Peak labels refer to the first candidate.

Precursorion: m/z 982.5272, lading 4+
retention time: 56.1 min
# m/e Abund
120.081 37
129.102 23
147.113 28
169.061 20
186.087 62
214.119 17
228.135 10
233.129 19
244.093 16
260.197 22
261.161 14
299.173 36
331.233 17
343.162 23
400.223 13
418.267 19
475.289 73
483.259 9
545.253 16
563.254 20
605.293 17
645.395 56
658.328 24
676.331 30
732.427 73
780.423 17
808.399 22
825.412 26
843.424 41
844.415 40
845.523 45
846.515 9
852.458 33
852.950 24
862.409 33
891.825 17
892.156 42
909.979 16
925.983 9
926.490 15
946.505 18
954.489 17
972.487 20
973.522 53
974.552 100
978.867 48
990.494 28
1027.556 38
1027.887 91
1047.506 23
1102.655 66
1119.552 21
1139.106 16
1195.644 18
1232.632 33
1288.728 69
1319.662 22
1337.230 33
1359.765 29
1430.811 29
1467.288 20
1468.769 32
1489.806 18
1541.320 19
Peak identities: Imm-F = 120.08 | y1-H2O = 129.10 | y1 = 147.11 | int. GLG = 228.14 | y2 = 260.20 | int. LQG = 299.17 | y3 = 331.23 | int. NDI = 343.16 | y4 = 418.27 | y5 = 475.29 | y7 = 645.40 | y8 = 732.43 | y10 = 974.55 | y11 = 1102.66 | y25-H2O(2+) = 1337.23 | b25-NH3(2+) = 1468.77
Proposed peptides:
1. [Carbamyl]-FRIFEGTNDILRLFVALQGC[Carbamidomethyl]MDKGKELSGLGSALK, probability 0.90
Molecular formula: C174H284N48O51S2
Precursor error: +6.4 ppm
Intensity explained: 33%
From protein: Very long-chain specific acyl-CoA dehydrogenase, mitochondrial (ACADVL, P49748)
Taxon: Homo sapiens

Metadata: The specimen is from Homo sapiens. Ions fragmented via HCD.